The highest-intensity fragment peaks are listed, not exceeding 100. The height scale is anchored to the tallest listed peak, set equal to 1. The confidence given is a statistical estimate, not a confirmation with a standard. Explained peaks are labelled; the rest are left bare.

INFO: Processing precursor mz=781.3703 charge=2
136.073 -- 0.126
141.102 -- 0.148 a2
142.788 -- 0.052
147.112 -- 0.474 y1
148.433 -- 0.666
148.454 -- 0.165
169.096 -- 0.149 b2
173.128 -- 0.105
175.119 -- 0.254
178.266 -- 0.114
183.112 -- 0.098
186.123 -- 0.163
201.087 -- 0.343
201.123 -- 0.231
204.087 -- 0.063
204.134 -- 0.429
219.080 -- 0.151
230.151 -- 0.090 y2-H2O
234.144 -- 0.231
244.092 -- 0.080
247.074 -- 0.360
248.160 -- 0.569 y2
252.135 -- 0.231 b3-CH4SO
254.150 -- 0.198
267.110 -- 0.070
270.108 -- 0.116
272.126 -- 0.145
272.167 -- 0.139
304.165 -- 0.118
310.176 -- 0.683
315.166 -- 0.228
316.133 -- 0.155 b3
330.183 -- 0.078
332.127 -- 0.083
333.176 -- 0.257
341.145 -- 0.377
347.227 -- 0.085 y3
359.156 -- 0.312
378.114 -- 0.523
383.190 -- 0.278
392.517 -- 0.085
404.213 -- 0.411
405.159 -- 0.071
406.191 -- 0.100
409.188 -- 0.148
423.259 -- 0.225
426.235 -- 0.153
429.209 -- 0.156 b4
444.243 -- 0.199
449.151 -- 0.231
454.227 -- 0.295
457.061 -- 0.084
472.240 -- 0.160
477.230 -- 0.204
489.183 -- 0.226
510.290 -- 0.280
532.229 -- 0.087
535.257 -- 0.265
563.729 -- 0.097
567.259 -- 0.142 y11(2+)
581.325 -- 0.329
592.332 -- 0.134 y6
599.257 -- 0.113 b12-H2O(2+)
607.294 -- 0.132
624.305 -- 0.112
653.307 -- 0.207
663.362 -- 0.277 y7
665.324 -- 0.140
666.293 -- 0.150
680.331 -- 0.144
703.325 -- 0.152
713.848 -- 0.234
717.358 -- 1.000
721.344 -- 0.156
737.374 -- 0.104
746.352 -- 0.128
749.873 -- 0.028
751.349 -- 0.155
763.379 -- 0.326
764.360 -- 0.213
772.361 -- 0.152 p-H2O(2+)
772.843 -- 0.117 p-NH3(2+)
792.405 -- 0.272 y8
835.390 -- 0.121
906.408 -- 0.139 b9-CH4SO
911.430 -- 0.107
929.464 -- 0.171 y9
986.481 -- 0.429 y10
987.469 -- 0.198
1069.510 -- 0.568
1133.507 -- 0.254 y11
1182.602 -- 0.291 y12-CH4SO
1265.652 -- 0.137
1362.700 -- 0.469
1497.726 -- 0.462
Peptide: APM(+15.99)IM(+15.99)GHEASGTVTK - 99%
Chemical formula: C64H108N18O23S2
Precursor mass error: -1.0 ppm
Bonds covered: 11 of 14
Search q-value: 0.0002
Precursor neutral mass: 1560.726 Da
Stretches of unproven order: A1-P2, S10-T12

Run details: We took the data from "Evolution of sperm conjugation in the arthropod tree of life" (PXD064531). Conditions of this sample: organism: Cuerna striata; material: spermatostyles (pooled from several males); extract: SDS-PAGE gel slice, in-gel tryptic digest; fraction: gel slice 3. The peptides result from digestion with trypsin. Instrument used: Orbitrap Fusion Lumos.